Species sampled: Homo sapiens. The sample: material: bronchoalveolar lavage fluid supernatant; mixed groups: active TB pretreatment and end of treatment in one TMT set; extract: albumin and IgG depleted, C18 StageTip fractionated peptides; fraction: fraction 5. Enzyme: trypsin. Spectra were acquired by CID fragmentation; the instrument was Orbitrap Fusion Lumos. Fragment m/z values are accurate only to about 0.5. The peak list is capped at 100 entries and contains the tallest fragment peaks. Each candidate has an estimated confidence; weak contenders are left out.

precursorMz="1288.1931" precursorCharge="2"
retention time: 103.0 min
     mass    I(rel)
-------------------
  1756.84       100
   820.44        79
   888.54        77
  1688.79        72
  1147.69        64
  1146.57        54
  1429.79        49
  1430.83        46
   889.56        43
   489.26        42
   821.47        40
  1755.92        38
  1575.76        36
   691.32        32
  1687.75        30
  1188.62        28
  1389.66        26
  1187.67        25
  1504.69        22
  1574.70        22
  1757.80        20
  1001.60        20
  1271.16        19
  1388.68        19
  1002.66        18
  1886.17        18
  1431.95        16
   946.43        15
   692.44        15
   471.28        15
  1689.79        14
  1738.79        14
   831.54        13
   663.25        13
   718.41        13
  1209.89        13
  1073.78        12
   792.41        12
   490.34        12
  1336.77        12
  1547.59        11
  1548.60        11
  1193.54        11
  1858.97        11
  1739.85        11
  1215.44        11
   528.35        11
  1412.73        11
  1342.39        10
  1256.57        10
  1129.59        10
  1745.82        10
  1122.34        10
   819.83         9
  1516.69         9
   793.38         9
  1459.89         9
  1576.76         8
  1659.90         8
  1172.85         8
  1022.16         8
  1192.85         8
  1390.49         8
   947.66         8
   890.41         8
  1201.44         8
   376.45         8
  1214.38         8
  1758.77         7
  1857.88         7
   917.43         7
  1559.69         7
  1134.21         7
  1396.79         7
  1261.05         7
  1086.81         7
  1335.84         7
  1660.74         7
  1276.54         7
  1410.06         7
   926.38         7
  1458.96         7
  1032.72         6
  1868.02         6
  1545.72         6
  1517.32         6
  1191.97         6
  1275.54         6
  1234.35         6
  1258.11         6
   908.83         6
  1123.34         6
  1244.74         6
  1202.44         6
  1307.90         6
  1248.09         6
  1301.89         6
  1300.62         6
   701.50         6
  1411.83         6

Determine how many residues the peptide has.
It contains 18 residues.

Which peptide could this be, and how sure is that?
[+229.1629]-QLGYEPNDELWIGLNDIK[+229.1629] 0.99

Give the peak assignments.
b2 471.28
y2 489.26
y2 M+1 490.34
b3 528.35
b4 691.32
b4 M+1 692.44
y4-NH3 701.50
y4 718.41
a5 792.41
b5 820.44
b5 M+1 821.47
y5 831.54
y6 888.54
y6 M+1 889.56
b6 917.43
y7 1001.60
b8-NH3 1129.59
b8 1146.57
y8 1187.67
b9 1275.54
y9 1300.62
b10 1388.68
y10-H2O 1411.83
y10-NH3 1412.73
y10 1429.79
y10 M+1 1430.83
b11 1574.70
b12 1687.75
y13 1755.92
b14 1857.88
y14-NH3 1868.02

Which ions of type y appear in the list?
y2, y4, y5, y6, y7, y8, y9, y10 and y13.